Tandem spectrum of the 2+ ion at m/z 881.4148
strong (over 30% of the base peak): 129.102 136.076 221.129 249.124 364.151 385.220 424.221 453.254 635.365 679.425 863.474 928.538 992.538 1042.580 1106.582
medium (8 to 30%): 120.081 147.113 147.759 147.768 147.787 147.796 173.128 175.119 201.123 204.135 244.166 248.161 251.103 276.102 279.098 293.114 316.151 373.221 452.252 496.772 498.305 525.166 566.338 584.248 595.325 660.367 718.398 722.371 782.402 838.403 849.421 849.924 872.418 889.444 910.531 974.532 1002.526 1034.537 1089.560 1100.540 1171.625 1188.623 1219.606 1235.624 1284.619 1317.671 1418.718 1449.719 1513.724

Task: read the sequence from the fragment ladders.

The 2+ precursor at m/z 881.4148 corresponds to a neutral mass of 1760.815 Da.

y ladder, starting at 19.018 for water plus a proton, read from the C-terminus:
y1 147.113: +128.095 = K
y2 248.161: +101.048 = T
y3 385.220: +137.059 = H
y4 498.305: +113.085 = L/I
y5 635.365: +137.060 = H
y6 782.402: +147.037 = M(+15.99)
y8 992.538: +210.136 = a gap that could be L/I + P
y9 1106.582: +114.044 = N
y10 1235.624: +129.042 = E
y12 1513.724: +278.100 = a gap that could be D + Y, or F + M
Remainder from the last y ion to MH+: 248.10 = a gap that could be F + T, or M(+15.99) + T

For the b series, read from the N-terminus and start from a proton (1.007):
b2 249.124: +248.117 = a gap that could be F + T
b3 364.151: +115.027 = D

Given the precursor mass, the b ion at 364.151 and the y ion at 1235.624 break bonds that are 163.05 apart: Y

Combined: <248.117>DYEN<210.136>M[+15.9949]HLHTK. These steps give only the mass of each gap. Leu and Ile weigh the same, so both are written L.

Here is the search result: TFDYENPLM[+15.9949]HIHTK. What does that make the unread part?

TF weighs 248.116, for the gap of 248.117.
PL weighs 210.137, for the gap of 210.136.
The peptide's calculated mass is 1760.819 Da.

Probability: 99%
Explained peaks:
m/z 147.11: y1
m/z 248.16: y2
m/z 385.22: y3
m/z 498.31: y4
m/z 635.37: y5
m/z 782.40: y6
m/z 992.54: y8
m/z 496.77: y8²⁺
m/z 1106.58: y9
m/z 1235.62: y10
m/z 1513.72: y12
m/z 249.12: b2
m/z 364.15: b3
m/z 129.10: y1-H2O
m/z 718.40: y6-CH4SO
m/z 928.54: y8-CH4SO
m/z 974.53: y8-H2O
m/z 1042.58: y9-CH4SO
m/z 1089.56: y9-NH3
m/z 1171.63: y10-CH4SO
m/z 1449.72: y12-CH4SO
m/z 221.13: a2
m/z 849.42: p-CH4SO²⁺
m/z 872.42: p-H2O²⁺
m/z 251.10: int(DY-CO)
m/z 279.10: int(DY)
m/z 293.11: int(YE)
m/z 120.08: immonium F
m/z 136.08: immonium Y
m/z 849.92: p-CH4SO²⁺ M+1